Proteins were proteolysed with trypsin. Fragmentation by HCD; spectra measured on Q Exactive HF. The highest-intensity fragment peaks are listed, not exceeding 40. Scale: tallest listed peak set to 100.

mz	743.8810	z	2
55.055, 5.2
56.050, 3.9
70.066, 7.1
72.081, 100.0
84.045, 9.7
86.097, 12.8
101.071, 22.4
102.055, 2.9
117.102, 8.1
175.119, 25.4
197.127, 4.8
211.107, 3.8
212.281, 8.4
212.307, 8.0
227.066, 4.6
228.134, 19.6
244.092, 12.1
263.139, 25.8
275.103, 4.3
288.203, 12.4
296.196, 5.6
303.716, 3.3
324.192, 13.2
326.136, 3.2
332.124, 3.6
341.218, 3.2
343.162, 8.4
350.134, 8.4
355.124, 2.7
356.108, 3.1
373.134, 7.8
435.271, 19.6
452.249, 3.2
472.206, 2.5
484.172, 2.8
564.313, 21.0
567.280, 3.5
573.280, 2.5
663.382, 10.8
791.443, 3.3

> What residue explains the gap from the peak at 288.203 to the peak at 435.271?
The residue matching the gap of 147.068 is phenylalanine (F), residue mass 147.068.

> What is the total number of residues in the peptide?
The peptide has 12 residues.

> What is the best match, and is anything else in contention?
[Gln->pyro-Glu]-QIVQDEQVEFIR
Confidence: firm

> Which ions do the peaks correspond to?
175.12 (y1+); 288.20 (y2+); 435.27 (y3+); 564.31 (y4+); 663.38 (y5+); 791.44 (y6+); 324.19 (b3+); 452.25 (b4+); 567.28 (b5+); 573.28 (y9-H2O++); 84.05 (a1+); 197.13 (a2+); 296.20 (a3+); 228.13 (int VQ); 244.09 (int QD); 341.22 (int IVQ); 343.16 (int VQD); 355.12 (int QDE-H2O); 373.13 (int QDE); 472.21 (int VQDE); 72.08 (Imm-V); 86.10 (Imm-L/I); 101.07 (Imm-Q); 102.06 (Imm-E)

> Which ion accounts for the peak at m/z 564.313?
Peak at m/z 564.313, assigned y4+: the last 4 residues (EFIR), charge 1+.